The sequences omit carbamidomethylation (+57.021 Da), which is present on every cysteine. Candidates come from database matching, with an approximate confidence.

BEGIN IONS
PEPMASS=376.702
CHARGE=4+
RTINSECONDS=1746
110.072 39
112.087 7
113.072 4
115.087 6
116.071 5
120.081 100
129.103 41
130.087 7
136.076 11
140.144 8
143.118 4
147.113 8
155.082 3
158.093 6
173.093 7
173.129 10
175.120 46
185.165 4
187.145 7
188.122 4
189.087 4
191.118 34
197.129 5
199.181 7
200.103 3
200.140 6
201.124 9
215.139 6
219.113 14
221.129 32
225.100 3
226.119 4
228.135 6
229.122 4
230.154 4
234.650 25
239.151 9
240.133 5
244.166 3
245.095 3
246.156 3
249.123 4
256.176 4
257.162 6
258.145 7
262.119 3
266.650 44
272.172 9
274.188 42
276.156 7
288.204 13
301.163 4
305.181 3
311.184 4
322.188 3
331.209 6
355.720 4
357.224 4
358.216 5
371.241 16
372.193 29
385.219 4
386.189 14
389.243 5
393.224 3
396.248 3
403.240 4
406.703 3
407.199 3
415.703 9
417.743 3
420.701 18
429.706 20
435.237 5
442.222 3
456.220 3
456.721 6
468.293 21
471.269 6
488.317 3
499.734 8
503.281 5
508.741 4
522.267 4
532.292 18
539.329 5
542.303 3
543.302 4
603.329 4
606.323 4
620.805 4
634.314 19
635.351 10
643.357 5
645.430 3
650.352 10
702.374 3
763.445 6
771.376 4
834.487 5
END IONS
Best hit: VRFACHSASLTVR (high)
Formula: C64H106N22O18S
Theoretical neutral mass: 1502.7776 Da
Matched intensity: 37%
Cleavages seen: 9 of 12
Source protein: Non-POU domain-containing octamer-binding protein (NONO, Q15233)
Taxon: Homo sapiens
Neutral mass: 1502.779 Da
Stretches of unproven order: V1-R2, A4-C5, A8-S9
Peak labels: immonium H 110.072 | immonium R-NH3 112.087 | immonium F 120.081 | y1-NH3 158.093 | y1 175.120 | y3++ 188.122 | b2-NH3 239.151 | b2 256.176 | y2-NH3 257.162 | y2 274.188 | y3-H2O 357.224 | b6++ 386.189 | b3 403.240 | b7-H2O++ 420.701 | b7++ 429.706 | b8-H2O++ 456.220 | y4 488.317 | b9-H2O++ 499.734 | b9++ 508.741 | a5 606.323 | b5 634.314 | b6 771.376

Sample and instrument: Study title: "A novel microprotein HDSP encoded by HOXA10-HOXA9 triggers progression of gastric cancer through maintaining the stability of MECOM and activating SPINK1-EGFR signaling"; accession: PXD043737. Sample from Homo sapiens. Peptides were produced with trypsin as the protease. Fragmentation: HCD; instrument: Q Exactive HF.